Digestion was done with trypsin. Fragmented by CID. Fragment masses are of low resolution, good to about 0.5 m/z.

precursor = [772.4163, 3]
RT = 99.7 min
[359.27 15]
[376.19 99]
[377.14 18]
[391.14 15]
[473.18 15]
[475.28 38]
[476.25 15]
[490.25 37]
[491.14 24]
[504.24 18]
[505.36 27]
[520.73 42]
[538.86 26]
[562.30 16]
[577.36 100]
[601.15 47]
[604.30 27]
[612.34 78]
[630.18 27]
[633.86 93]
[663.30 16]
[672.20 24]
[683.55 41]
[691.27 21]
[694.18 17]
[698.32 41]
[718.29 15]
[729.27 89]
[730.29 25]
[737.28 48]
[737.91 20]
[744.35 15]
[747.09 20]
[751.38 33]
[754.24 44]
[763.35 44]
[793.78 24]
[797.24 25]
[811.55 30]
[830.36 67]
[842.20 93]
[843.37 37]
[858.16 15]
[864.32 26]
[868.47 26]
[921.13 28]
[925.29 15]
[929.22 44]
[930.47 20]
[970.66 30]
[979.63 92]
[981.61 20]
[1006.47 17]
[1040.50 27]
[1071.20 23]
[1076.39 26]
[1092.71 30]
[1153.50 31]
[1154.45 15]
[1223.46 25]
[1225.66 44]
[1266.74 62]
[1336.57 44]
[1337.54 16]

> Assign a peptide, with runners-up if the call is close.
(tmt)-QQDAQEFFLHLVNLVER - near certain, 99%

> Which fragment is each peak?
630.18: y5, 729.27: y6, 842.20: y7, 490.25: y8^2, 1092.71: y9, 694.18: y11^2, 858.16: y14^2, 979.63: y16^2, 601.15: b3, 672.20: b4, 929.22: b6, 1076.39: b7, 1223.46: b8, 612.34: b8^2, 1336.57: b9, 737.28: b10^2, 793.78: b11^2, 1006.47: b15^2, 1071.20: b16^2, 730.29: y6 M+1, 1337.54: b9 M+1

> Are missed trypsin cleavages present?
No missed sites.

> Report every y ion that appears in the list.
y5, y6, y7, y8, y9, y11, y14 and y16.

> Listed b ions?
b3, b4, b6, b7, b8, b9, b10, b11, b15 and b16.